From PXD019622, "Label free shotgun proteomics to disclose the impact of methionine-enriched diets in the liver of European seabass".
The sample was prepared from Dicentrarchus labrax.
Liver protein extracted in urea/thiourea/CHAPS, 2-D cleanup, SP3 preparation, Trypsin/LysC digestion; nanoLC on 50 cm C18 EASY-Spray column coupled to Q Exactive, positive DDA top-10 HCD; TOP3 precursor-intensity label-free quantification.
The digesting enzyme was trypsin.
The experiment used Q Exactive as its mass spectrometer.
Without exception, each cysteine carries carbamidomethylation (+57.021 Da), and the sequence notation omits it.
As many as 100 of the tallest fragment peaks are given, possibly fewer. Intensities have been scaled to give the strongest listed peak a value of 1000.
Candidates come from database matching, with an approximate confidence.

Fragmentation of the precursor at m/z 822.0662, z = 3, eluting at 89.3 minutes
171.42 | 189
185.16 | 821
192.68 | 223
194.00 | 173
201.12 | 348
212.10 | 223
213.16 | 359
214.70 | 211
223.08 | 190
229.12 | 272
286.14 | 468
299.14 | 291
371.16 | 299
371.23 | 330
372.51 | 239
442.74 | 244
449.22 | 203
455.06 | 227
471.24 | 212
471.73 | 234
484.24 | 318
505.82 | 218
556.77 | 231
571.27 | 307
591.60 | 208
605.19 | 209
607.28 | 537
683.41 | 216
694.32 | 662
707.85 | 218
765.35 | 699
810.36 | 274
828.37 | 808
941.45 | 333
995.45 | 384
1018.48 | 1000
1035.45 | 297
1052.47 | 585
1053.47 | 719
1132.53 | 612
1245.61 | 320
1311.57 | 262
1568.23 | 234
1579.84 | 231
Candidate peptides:
- VIPASDLSEQISTAGTEASGTGNMK	90%
Mods: none | Molecular formula: C101H170N28O41S | Theoretical neutral mass: 2463.1799 Da | Mass error: -1.3 ppm | Explained intensity: 43% | Bond coverage: 9 of 24 | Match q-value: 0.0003 | From protein: Alpha-1,4 glucan phosphorylase (sf1, A0A8C4HS23) | Residues: 1058-1082 | Order taken from the database: V1-I2, P3-D6, L7-I11, S12-A14, T16-E17, G20-T21, G22-K25
Assignments:
449.22: y4
607.28: y6
694.32: y7
765.35: y8
995.45: y10
1052.47: y11
1311.57: y14
941.45: y19^2+
213.16: b2
1035.45: y11-NH3
185.16: a2
371.16: int. PASD
484.24: int. PASDL
571.27: int. PASDLS
1053.47: y11 13C